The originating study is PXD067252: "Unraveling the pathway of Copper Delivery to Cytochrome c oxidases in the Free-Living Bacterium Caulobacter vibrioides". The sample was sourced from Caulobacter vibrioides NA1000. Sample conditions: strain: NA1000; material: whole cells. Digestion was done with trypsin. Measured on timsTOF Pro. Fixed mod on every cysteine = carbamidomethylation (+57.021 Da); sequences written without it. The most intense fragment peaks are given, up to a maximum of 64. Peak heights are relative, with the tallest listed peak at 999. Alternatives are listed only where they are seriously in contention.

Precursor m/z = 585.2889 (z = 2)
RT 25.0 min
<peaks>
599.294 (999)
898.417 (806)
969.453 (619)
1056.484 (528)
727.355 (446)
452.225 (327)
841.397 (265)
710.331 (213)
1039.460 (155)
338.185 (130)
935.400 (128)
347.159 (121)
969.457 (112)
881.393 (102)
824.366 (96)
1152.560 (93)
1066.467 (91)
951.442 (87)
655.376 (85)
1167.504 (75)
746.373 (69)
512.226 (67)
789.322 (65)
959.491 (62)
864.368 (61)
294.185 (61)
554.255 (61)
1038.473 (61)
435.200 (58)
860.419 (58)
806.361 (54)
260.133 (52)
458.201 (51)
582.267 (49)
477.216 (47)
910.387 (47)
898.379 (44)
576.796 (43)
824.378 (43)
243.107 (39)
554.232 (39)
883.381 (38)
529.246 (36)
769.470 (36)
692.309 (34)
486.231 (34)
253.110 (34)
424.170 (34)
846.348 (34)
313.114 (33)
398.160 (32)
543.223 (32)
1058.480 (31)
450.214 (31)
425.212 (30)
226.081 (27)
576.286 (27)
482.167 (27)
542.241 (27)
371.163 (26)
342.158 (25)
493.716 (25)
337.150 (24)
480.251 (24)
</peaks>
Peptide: LSAGNQFNYR, very strong
Mods: none | Calculated mass: 1168.5625 Da | Precursor mass error: +0.6 ppm | Matched intensity: 69% | Cleavages seen: 8 of 9 | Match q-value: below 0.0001 | Source protein: Cell elongation specific D,D-transpeptidase (CCNA_01615, A0A0H3C8J0) | Taxon: Caulobacter vibrioides | Observed mass: 1168.563 Da
What each peak is:
y4 599.294
y7 898.417
y8 969.453
y9 1056.484
y5 727.355
y3 452.225
y6 841.397
y5-NH3 710.331
y9-NH3 1039.460
y2 338.185
y7-NH3 881.393
y6-NH3 824.366
b6-NH3 554.255
y9-H2O 1038.473
y3-NH3 435.200
y4-NH3 582.267
int. NQ 243.107
b5-H2O 425.212
prec-H2O++ 576.286